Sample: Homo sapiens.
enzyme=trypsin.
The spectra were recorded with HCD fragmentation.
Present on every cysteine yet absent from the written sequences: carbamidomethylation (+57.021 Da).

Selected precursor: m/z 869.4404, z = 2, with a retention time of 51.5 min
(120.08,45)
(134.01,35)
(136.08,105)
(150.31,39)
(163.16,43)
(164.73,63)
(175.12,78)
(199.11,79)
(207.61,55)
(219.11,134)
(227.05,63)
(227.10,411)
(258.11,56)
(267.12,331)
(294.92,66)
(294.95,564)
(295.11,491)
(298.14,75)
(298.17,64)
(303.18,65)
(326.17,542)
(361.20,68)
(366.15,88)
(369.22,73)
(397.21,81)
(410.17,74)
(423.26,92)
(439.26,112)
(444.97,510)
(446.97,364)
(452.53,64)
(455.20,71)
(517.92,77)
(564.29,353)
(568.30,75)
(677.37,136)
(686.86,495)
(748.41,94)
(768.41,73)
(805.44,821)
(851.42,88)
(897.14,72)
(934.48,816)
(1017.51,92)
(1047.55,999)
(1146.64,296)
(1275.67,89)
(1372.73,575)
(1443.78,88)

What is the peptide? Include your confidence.
YMAPEVLEGAINFQR [firm]

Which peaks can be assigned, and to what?
1047.55 y9 | 805.44 y7 | 934.48 y8 | 1372.73 y12 | 326.17 internal-PEV | 686.86 y12++ | 295.11 b2 | 227.10 internal-PE | 564.29 y4 | 267.12 a2 | 1146.64 y10 | 677.37 y5 | 439.26 internal-PEVL | 136.08 imm Y | 748.41 y6 | 1275.67 y11 | 1443.78 y13 | 366.15 b3 | 199.11 internal-PE-CO | 175.12 y1 | 298.14 internal-APE | 568.30 internal-PEVLE | 303.18 y2 | 258.11 internal-EGA | 120.08 imm F

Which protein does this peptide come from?
Activin receptor type-2B (ACVR2B, Q13705), residues 364 to 378 (not unique: other genes encoding it, 1).

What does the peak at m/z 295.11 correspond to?
The ion b2 accounts for m/z 295.11: the first 2 residues (YM), charge 1+.